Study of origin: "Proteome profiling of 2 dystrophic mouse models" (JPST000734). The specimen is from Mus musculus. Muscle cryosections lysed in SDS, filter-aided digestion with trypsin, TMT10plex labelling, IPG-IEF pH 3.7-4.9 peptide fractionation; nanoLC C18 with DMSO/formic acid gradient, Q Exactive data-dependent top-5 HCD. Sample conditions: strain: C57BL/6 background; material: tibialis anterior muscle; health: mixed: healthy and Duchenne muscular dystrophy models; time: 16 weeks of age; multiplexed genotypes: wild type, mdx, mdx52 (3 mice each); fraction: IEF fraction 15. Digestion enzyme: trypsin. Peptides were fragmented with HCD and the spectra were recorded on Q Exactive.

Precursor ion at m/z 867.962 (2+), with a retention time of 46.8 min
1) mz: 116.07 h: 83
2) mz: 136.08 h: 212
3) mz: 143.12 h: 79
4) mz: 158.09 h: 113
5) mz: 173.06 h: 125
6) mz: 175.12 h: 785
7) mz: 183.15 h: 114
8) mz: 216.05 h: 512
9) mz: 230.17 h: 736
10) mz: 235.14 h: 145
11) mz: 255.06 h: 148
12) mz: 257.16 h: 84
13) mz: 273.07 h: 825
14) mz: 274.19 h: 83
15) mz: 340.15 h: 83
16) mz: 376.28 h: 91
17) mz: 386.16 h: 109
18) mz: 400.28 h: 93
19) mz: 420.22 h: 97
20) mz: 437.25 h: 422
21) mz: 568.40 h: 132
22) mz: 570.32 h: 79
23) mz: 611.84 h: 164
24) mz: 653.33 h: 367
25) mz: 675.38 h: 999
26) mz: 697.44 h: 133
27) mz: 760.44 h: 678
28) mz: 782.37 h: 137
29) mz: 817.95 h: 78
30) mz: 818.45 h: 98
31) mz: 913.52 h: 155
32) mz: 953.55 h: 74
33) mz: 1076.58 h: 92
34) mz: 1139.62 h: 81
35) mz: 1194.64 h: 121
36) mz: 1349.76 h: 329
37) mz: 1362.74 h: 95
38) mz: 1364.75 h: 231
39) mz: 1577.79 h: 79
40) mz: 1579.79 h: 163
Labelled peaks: immonium Y = 136.08, y1-NH3 = 158.09, y1 = 175.12, whole tag = 230.17, y2-NH3 = 257.16, y2 = 274.19, y3-NH3 = 420.22, y3 = 437.25, y5 = 653.33, y6 = 782.37, b6 = 953.55
Sequences that fit: {"(+229.16)-DGLPLK(+100.02)ESEYVR": "low, 40%"}